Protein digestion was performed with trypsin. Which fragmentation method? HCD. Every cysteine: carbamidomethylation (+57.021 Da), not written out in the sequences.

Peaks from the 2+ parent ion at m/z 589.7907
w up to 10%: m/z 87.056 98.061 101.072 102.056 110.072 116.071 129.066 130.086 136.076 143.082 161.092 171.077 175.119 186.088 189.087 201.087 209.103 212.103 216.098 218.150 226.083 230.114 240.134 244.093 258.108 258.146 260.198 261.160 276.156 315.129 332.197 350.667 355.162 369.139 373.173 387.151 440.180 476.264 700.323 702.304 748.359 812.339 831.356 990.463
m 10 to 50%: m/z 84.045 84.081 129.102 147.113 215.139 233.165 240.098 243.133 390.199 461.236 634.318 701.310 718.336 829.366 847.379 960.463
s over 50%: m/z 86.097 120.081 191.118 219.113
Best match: AFIEQEANEK
Match confidence: 99%
PTMs: none | Elemental formula: C51H79N13O19 | Calculated mass: 1177.5615 Da | Precursor error: +4.5 ppm | Matched intensity: 87% | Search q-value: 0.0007 | Observed mass: 1177.567 Da | Stretches of unproven order: A1-F2, Q5-E6
What each peak is:
| m/z | ion |
|---|---|
| 86.097 | L/I immonium |
| 120.081 | F immonium |
| 191.118 | a2 |
| 219.113 | b2 |
| 847.379 | y7 |
| 960.463 | y8 |
| 718.336 | b6 |
| 461.236 | b4 |
| 390.199 | y3 |
| 215.139 | int IE-28 |
| 701.310 | b6-17 |
| 147.113 | y1 |
| 243.133 | int IE |
| 129.102 | y1-18 |
| 233.165 | int FI-28 |
| 829.366 | y7-18 |
| 84.081 | K-17 immonium |
| 84.045 | E-18 immonium |
| 240.098 | int EQ-18 |
| 276.156 | y2 |
| 258.146 | y2-18 |
| 332.197 | b3 |
| 130.086 | y1-17 |
| 369.139 | int EQE-18 |
| 201.087 | int EA |
| 101.072 | Q immonium |
| 102.056 | E immonium |
| 258.108 | int EQ |
| 244.093 | int NE |
| 700.323 | b6-18 |
| 373.173 | y3-17 |
| 261.160 | int FI |
| 350.667 | y6-18^2 |
| 315.129 | int EAN |
| 230.114 | int EQ-28 |
| 226.083 | int NE-18 |
| 186.088 | int AN |
| 387.151 | int EQE |
| 216.098 | int NE-28 |
| 87.056 | N immonium |